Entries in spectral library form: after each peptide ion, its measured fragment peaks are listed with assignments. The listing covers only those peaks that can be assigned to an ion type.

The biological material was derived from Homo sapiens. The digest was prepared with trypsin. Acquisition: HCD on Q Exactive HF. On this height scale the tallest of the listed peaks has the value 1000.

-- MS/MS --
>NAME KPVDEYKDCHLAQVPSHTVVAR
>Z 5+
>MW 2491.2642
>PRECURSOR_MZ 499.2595
173.128	93 [int. TV-CO]
175.118	221 [y1]
183.112	81 [int. TV-H2O]
197.128	142 [int. PV]
200.102	268 [int. AQ]
201.122	101 [int. TV]
241.075	75 [int. CH]
246.155	73 [y2]
265.117	118 [int. EY-CO]
293.112	90 [int. EY]
312.154	141 [int. PVD]
332.696	166 [y6-H2O²⁺]
341.702	161 [y6²⁺]
345.222	222 [y3]
385.215	99 [y7²⁺]
424.738	162 [y8-H2O²⁺]
433.743	398 [y8²⁺]
441.196	102 [int. PVDE]
444.290	338 [y4]
483.276	118 [y9²⁺]
495.855	89 [parent-NH3⁵⁺]
527.328	81 [y5-H2O]
538.797	68 [y10-NH3²⁺]
545.339	605 [y5]
569.291	131 [b5]
582.827	111 [y11²⁺]
599.761	191 [b10-NH3²⁺]
608.272	253 [b10²⁺]
682.398	135 [y6]
723.357	89 [y19³⁺]
751.408	71 [y7-H2O]
769.436	157 [y7]
848.477	259 [y8-H2O]
849.463	116 [y8-NH3]
866.482	1000 [y8]
965.551	92 [y9]
P(correct): 0.99